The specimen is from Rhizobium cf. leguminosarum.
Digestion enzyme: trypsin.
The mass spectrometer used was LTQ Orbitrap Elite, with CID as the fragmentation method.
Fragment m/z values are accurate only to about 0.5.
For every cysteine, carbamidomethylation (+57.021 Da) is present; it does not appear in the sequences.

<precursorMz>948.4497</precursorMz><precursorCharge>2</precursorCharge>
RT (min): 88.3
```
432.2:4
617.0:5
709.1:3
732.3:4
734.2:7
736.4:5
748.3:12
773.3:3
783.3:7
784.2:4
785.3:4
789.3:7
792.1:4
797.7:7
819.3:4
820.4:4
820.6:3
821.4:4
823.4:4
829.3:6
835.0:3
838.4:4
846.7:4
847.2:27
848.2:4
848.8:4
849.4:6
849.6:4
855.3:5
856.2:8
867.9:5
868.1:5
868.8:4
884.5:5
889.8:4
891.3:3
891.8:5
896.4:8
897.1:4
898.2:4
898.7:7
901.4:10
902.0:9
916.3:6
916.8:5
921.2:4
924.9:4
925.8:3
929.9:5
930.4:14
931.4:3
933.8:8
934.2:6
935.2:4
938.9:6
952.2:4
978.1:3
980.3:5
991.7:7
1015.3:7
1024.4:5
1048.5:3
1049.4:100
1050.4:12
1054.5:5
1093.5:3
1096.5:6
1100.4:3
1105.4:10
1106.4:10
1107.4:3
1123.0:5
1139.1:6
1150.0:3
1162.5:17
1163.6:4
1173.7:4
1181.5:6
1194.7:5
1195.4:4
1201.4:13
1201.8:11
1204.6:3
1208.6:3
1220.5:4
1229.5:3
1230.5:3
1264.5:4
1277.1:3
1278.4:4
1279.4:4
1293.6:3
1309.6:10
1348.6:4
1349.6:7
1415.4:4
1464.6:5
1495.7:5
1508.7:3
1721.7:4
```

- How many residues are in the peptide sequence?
  Length: 18 residues.

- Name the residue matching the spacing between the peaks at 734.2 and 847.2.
  The spacing of 113.0 matches leucine or isoleucine (L/I), whose residue mass is 113.1.

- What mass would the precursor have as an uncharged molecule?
  1894.885 Da, the result of (m/z minus 1.00728) times 2.

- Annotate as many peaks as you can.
  m/z 432.2: y4
m/z 732.3: y8
m/z 734.2: b6
m/z 748.3: y14²⁺
m/z 789.3: y9
m/z 819.3: a7
m/z 829.3: b7-H2O
m/z 847.2: b7
m/z 848.2: b7+i
m/z 916.3: a8
m/z 1049.4: y11
m/z 1050.4: y11+i
m/z 1162.5: y12
m/z 1163.6: y12+i
m/z 1309.6: y13
m/z 1464.6: b14
m/z 1495.7: y14
m/z 1721.7: b17

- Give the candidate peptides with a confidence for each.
  DGEVWM(ox)IPYGGTAALSGR 99%